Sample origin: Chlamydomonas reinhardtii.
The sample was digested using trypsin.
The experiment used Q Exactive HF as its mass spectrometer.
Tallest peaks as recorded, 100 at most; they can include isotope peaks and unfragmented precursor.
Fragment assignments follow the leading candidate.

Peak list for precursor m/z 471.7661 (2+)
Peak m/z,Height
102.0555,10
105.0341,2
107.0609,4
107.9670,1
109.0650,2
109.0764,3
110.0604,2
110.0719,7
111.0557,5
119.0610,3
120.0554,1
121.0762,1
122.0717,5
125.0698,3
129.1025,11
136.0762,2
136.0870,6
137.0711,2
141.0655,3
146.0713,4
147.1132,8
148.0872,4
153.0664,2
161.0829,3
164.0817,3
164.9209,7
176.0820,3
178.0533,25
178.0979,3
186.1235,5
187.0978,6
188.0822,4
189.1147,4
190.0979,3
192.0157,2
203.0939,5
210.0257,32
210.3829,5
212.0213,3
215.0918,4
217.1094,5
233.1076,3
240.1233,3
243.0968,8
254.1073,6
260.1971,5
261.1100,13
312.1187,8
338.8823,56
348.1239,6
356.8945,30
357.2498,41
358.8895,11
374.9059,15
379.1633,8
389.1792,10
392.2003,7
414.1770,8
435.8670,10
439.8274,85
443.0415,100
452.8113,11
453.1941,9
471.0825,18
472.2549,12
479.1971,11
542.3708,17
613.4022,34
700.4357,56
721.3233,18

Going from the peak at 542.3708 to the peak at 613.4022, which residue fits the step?
The gap is 71.0314, which matches alanine (A), residue mass 71.0371.

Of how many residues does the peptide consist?
9 residues long.

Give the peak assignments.
imm E: 102.0555
y1-H2O: 129.1025
y1: 147.1132
b2: 243.0968
y2: 260.1971
b3-H2O: 312.1187
y3: 357.2498
y5: 542.3708
y6: 613.4022
y7: 700.4357

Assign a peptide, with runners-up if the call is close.
(ac)-AESAGKPLK (confidence 0.99)

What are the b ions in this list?
b2.

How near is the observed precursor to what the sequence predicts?
The error is -0.6 ppm relative to the theoretical m/z of 471.7664.